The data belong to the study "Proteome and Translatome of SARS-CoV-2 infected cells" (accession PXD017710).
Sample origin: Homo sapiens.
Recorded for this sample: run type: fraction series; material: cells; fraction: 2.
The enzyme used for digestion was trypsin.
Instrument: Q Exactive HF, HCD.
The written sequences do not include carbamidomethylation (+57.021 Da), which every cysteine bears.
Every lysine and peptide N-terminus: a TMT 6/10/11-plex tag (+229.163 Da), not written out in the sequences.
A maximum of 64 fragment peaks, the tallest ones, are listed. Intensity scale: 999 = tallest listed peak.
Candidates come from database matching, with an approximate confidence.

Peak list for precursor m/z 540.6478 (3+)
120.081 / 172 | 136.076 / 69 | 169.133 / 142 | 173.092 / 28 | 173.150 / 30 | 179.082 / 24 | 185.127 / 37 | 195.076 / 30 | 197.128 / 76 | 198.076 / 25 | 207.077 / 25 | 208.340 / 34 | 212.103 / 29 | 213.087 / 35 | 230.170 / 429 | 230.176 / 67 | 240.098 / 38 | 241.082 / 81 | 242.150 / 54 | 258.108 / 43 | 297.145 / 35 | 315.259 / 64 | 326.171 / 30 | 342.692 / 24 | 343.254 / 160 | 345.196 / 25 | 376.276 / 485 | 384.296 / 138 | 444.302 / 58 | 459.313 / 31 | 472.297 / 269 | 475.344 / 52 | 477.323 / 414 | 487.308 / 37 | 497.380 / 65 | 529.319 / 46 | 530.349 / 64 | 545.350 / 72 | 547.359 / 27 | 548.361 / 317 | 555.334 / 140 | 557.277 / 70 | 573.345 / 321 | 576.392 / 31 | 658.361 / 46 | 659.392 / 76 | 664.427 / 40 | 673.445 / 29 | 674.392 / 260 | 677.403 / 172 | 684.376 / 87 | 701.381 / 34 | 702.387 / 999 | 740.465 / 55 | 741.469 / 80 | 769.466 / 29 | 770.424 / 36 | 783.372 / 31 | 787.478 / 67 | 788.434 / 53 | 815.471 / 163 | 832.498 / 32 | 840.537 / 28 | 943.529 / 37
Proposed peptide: LETELQEATK, secure
Calculated mass: 1618.9183 Da | Intensity explained: 72% | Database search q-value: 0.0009 | Protein's organism: Homo sapiens | Residues the ladder does not order: none
Peak assignments: y1 +K at 376.276; y2 +T at 477.323; y3 +A at 548.361; y4 +E at 677.403; b1 +L at 343.254; b2 +E at 472.297; b3 +T at 573.345; b4 +E at 702.387; b5 +L at 815.471; b6 +Q at 943.529; y2-H2O at 459.313; y3-H2O at 530.349; y4-H2O at 659.392; y5-NH3 at 788.434; b3-H2O at 555.334; b4-H2O at 684.376; a1 at 315.259; a2 at 444.302; a3 at 545.350; a4 at 674.392; a5 at 787.478; internal AT at 173.092; internal QE-H2O at 240.098; internal LQ at 242.150; internal QE at 258.108; cleaved tag at 230.170